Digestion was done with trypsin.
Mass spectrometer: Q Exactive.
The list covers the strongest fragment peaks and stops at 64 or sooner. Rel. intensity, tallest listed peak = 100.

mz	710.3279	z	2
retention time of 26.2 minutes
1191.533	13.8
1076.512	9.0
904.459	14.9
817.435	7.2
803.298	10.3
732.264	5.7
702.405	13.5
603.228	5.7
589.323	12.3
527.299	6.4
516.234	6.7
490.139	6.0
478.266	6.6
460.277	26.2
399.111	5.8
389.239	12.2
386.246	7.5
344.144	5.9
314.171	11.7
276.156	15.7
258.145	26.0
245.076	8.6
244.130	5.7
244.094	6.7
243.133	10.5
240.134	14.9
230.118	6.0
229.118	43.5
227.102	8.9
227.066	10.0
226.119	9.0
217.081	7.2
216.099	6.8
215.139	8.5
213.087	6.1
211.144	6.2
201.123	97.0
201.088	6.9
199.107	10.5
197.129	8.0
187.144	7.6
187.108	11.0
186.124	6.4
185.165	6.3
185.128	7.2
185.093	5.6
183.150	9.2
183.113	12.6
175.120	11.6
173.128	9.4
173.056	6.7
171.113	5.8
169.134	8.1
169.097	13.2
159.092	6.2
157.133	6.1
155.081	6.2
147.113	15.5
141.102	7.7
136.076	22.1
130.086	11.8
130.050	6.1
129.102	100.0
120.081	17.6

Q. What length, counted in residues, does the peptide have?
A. Residue count: 13.

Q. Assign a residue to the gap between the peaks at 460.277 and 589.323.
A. The gap comes to 129.046. The residue that fits is glutamate (E), residue mass 129.043.

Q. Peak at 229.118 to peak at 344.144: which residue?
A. A residue mass of 115.027, that of aspartate (D), matches the observed gap of 115.026.

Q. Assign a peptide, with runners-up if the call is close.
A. {"VEDGDSDLEAIEK": "99%"}

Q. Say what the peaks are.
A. {"129.102": "y1-18", "130.086": "y1-17", "147.113": "y1", "201.123": "a2", "229.118": "b2", "258.145": "y2-18", "276.156": "y2", "314.171": "internal LEA", "344.144": "b3", "389.239": "y3", "460.277": "y4", "589.323": "y5", "603.228": "b6", "702.405": "y6", "817.435": "y7", "904.459": "y8", "1076.512": "y10", "1191.533": "y11"}

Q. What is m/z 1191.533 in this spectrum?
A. m/z 1191.533 corresponds to y11, i.e. the last 11 residues (DGDSDLEAIEK), charge 1+.

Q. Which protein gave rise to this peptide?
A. Transketolase (AA0117_g10741, A0A177DW17, Alternaria alternata), residues 218 to 230.